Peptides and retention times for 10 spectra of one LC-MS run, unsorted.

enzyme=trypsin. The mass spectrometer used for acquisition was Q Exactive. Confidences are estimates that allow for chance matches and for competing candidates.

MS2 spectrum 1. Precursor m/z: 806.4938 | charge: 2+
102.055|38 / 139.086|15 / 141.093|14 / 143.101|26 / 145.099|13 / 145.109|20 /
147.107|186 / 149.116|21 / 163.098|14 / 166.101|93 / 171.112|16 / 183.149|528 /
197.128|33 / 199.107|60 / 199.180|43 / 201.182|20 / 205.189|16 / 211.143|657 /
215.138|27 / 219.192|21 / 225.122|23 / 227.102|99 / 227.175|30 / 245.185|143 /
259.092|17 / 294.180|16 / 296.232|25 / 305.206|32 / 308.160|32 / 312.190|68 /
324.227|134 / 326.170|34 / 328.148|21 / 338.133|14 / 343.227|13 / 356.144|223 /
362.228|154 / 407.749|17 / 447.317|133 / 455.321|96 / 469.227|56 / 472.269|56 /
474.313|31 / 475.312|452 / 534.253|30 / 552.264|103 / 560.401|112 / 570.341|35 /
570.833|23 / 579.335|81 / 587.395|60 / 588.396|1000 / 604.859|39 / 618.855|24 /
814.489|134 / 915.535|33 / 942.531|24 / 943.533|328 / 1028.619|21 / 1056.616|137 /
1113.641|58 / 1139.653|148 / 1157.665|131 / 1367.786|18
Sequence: (itraq8)-GLLPEELTPLIL [confident, 99%]
Interpreted peaks:
  102.055 imm. E
  171.112 int. TP-CO
  183.149 int. LP-CO
  197.128 int. LT-H2O
  199.107 int. TP
  211.143 int. LP
  215.138 int. LT
  227.102 int. PE
  227.175 y2-H2O
  245.185 y2
  259.092 int. EE
  294.180 int. LTP-H2O
  312.190 int. LTP
  324.227 int. LLP
  338.133 int. PEE-H2O
  356.144 int. PEE
  362.228 b1
  447.317 a2
  455.321 y4
  469.227 int. LPEE
  475.312 b2
  560.401 a3
  588.396 b3
  814.489 b5
  915.535 a6
  943.533 b6
  1028.619 a7
  1056.616 b7
  1139.653 b8-H2O
  1157.665 b8
  1367.786 b10
Eluted at 57.6 min

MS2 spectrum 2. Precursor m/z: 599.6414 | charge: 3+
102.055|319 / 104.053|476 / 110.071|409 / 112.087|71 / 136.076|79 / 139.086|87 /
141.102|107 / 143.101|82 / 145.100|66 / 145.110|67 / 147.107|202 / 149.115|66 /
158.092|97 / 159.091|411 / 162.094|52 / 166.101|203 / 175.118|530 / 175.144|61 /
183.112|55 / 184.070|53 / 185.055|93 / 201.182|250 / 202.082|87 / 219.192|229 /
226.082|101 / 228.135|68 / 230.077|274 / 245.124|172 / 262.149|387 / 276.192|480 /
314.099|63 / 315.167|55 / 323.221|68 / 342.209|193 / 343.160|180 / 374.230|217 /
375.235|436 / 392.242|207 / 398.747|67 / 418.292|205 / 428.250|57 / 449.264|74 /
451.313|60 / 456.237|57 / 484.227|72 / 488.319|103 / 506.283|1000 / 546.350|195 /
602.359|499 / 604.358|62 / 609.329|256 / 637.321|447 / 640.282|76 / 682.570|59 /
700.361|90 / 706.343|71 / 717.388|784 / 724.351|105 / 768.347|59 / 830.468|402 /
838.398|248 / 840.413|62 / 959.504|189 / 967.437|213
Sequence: (itraq8)-SGGMSNELN(deam)NIISR [confident, 98%]
Interpreted peaks:
  102.055 imm. E
  104.053 imm. M
  112.087 imm. R-NH3
  158.092 y1-NH3
  175.118 y1
  184.070 int. SN-H2O
  202.082 int. SN
  228.135 int. NI
  230.077 int. N(deam)N
  245.124 y2-NH3
  262.149 y2
  343.160 int. LN(deam)N
  375.235 y3
  392.242 b1
  428.250 int. NIIS
  449.264 b2
  488.319 y4
  506.283 b3
  602.359 y5
  609.329 a4
  637.321 b4
  700.361 y6-NH3
  706.343 b5-H2O
  717.388 y6
  724.351 b5
  830.468 y7
  838.398 b6
  959.504 y8
  967.437 b7
Eluted at 40.7 min

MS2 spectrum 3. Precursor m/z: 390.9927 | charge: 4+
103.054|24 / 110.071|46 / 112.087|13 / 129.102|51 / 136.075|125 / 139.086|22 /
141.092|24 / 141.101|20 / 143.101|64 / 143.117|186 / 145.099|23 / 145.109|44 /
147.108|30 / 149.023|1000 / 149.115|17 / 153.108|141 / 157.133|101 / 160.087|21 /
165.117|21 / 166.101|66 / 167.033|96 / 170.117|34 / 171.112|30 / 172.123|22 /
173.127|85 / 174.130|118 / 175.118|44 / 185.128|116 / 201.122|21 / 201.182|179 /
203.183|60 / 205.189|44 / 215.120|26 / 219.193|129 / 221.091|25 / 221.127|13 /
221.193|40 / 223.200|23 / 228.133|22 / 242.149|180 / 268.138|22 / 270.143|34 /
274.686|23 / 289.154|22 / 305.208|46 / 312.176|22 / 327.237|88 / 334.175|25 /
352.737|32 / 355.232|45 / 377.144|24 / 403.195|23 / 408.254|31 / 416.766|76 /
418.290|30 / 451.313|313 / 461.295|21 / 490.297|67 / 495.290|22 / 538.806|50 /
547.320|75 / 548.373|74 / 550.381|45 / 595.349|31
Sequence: LAGIINFQRPK(itraq8) [confident, 99%]
Interpreted peaks:
  112.087 imm. R-NH3
  157.133 a2
  185.128 b2
  242.149 b3
  274.686 y2++
  305.208 intact tag
  327.237 a4
  352.737 y3++
  355.232 b4
  408.254 y4-NH3++
  416.766 y4++
  451.313 y1
  490.297 y5++
  538.806 y6-NH3++
  547.320 y6++
  548.373 y2
  595.349 y7-NH3++
Eluted at 28.6 min

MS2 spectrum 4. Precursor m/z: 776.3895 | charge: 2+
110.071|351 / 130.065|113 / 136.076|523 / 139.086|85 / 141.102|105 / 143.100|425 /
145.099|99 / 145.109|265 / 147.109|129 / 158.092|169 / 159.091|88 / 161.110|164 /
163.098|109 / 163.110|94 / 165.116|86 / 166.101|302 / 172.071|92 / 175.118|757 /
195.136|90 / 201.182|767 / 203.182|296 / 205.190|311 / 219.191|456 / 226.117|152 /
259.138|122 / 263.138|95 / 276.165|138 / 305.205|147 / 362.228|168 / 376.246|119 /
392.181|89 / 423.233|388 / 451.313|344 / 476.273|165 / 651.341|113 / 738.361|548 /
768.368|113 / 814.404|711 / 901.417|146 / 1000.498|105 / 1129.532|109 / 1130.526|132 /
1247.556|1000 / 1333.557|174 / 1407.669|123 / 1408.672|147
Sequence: (itraq8)-GNFN(deam)YVEFTR [confident, 99%]
Interpreted peaks:
  136.076 imm. Y
  158.092 y1-NH3
  175.118 y1
  259.138 y2-NH3
  276.165 y2
  362.228 b1
  392.181 int. YVE
  423.233 y3
  476.273 b2
  651.341 y5
  738.361 b4
  814.404 y6
  901.417 b5
  1000.498 b6
  1129.532 b7
Eluted at 36.6 min

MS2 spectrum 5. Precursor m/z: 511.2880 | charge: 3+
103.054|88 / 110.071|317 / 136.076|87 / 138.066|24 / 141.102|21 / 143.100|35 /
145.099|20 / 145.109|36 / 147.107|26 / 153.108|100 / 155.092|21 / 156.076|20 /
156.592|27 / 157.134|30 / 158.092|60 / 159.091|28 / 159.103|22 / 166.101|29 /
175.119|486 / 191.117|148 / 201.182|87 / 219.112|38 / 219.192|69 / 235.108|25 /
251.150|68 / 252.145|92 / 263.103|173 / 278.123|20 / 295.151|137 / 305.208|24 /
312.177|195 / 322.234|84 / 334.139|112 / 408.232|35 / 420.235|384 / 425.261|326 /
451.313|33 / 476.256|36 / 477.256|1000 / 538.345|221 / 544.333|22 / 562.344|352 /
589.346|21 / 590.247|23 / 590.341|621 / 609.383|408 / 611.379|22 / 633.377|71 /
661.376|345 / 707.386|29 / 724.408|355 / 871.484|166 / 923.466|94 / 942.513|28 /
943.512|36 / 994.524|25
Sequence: (itraq8)-DGLAFN(deam)ALIHR [confident, 99%]
Interpreted peaks:
  110.071 imm. H
  156.592 y2++
  158.092 y1-NH3
  175.119 y1
  191.117 int. AF-CO
  219.112 int. AF
  235.108 int. FN(deam)-CO
  251.150 int. IH
  263.103 int. FN(deam)
  295.151 y2-NH3
  312.177 y2
  334.139 int. AFN(deam)
  408.232 y3-NH3
  420.235 b1
  425.261 y3
  477.256 b2
  538.345 y4
  562.344 a3
  590.341 b3
  609.383 y5
  661.376 b4
  707.386 y6-NH3
  724.408 y6
  871.484 y7
  923.466 b6
  942.513 y8
  994.524 b7
Eluted at 43.3 min

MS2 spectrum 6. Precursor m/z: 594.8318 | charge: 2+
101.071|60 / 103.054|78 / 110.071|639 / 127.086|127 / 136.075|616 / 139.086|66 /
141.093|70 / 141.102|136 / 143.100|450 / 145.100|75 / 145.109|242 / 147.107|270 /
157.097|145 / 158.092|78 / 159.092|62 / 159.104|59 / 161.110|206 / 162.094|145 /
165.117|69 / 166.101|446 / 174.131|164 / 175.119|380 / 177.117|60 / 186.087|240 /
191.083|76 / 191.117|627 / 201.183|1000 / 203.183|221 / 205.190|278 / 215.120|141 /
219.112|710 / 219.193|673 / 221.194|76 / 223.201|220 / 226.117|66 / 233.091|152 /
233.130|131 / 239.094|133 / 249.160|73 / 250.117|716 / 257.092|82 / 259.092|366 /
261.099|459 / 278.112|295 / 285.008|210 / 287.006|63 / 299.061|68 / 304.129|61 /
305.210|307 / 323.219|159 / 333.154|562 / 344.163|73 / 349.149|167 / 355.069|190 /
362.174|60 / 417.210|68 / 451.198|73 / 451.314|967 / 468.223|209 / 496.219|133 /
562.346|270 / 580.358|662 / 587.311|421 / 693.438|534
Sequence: FANYIEK(itraq8) [fairly confident, 95%]
Interpreted peaks:
  136.075 imm. Y
  191.117 a2
  219.112 b2
  305.210 intact tag
  333.154 b3
  349.149 int. ANY
  451.314 y1
  468.223 a4
  496.219 b4
  562.346 y2-H2O
  580.358 y2
  693.438 y3
Eluted at 17.4 min

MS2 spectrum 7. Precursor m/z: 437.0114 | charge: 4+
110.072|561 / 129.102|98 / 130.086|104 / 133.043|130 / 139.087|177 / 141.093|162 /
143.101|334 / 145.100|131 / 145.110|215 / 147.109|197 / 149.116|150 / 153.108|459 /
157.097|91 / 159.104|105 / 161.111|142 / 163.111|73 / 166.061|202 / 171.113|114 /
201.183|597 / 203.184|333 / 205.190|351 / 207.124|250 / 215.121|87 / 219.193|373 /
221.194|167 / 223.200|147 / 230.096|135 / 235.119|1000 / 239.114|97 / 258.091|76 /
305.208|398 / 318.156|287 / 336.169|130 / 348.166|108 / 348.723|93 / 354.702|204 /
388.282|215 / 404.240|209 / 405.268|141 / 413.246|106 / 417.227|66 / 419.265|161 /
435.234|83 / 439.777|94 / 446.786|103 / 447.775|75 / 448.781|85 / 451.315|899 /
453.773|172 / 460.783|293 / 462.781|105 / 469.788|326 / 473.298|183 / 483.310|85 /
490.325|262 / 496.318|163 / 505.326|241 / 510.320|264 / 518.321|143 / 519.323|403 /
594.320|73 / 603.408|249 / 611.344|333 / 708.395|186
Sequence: IGK(itraq8)PHTVPC(cam)K(itraq8) [confident, 99%]
Interpreted peaks:
  110.072 imm. H
  133.043 imm. C(cam)
  171.113 b2
  354.702 y3++
  404.240 y4++
  419.265 b5++
  435.234 int. PHTV
  451.315 y1
  460.783 b6-H2O++
  469.788 b6++
  510.320 b7-H2O++
  519.323 b7++
  594.320 y2-NH3
  603.408 b3
  611.344 y2
  708.395 y3
Eluted at 10.9 min

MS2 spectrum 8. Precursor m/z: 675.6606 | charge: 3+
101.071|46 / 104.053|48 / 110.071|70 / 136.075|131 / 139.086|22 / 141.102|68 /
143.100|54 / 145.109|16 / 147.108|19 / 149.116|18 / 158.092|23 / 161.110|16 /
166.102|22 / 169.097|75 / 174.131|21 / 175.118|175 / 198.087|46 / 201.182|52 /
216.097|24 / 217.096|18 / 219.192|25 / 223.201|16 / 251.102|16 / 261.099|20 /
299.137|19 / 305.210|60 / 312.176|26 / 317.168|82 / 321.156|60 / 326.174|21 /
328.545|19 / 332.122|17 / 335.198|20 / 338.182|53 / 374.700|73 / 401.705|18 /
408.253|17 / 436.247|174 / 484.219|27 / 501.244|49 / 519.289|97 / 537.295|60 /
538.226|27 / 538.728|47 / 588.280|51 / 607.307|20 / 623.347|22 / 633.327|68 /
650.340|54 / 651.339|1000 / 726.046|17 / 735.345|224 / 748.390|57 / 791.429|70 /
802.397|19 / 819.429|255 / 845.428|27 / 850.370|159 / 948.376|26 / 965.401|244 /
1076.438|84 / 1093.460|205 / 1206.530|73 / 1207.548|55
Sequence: (itraq8)-MTNPAIQN(deam)DFSYYR [confident, 99%]
Interpreted peaks:
  101.071 imm. Q
  104.053 imm. M
  136.075 imm. Y
  141.102 int. PA-CO
  158.092 y1-NH3
  169.097 int. PA
  175.118 y1
  198.087 int. TN-H2O
  216.097 int. TN
  251.102 int. SY
  305.210 intact tag
  321.156 y2-NH3
  338.182 y2
  408.253 a1
  436.247 b1
  484.219 y3-NH3
  501.244 y3
  519.289 b2-H2O
  537.295 b2
  538.226 y8-H2O++
  538.728 y8-NH3++
  588.280 y4
  623.347 a3
  633.327 b3-H2O
  651.339 b3
  735.345 y5
  748.390 b4
  802.397 b5-NH3
  819.429 b5
  850.370 y6
  948.376 y7-NH3
  965.401 y7
  1076.438 y8-NH3
  1093.460 y8
  1206.530 y9
Eluted at 36.4 min

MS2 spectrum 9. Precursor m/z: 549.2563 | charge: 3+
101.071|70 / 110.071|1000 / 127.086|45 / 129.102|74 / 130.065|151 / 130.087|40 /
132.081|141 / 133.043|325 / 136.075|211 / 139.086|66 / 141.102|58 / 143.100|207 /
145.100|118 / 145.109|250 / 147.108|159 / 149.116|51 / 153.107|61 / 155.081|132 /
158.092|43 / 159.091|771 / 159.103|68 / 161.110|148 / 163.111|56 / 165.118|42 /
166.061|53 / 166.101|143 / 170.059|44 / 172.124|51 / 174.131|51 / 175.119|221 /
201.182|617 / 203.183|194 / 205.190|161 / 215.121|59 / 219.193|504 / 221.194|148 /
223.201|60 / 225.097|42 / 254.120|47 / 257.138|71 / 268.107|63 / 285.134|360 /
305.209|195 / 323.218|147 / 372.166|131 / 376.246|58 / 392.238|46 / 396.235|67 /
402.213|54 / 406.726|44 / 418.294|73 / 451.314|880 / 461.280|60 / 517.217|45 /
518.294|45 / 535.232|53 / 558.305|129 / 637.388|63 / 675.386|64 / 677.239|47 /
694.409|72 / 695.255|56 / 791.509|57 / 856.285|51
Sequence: FHSYC(cam)C(cam)PGWK(itraq8) [confident, 99%]
Interpreted peaks:
  110.071 imm. H
  133.043 imm. C(cam)
  136.075 imm. Y
  159.091 imm. W
  257.138 a2
  285.134 b2
  305.209 intact tag
  372.166 b3
  396.235 y4++
  451.314 y1
  517.217 b4-H2O
  535.232 b4
  637.388 y2
  677.239 b5-H2O
  694.409 y3
  695.255 b5
Eluted at 15.6 min

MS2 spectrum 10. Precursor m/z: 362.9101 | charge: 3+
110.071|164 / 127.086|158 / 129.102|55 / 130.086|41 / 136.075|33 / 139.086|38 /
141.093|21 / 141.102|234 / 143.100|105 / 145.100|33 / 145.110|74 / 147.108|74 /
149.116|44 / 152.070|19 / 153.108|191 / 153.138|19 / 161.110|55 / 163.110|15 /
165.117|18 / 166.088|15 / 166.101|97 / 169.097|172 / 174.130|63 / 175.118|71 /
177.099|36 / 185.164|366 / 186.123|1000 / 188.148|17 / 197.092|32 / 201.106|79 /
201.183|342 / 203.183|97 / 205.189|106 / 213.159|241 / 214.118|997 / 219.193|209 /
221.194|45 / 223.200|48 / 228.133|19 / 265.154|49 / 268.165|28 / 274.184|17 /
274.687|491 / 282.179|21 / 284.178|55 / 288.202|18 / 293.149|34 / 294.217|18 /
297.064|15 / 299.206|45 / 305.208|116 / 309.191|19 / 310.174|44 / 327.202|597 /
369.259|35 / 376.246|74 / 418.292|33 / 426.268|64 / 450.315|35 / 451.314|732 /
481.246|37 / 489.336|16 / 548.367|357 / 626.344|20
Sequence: NVIVIPK(itraq8) [fairly confident, 95%]
Interpreted peaks:
  185.164 int. VI-CO
  186.123 a2
  197.092 b2-NH3
  213.159 int. VI
  214.118 b2
  274.687 y2++
  299.206 a3
  305.208 intact tag
  309.191 b3-H2O
  310.174 b3-NH3
  327.202 b3
  426.268 b4
  451.314 y1
  548.367 y2
Eluted at 23.4 min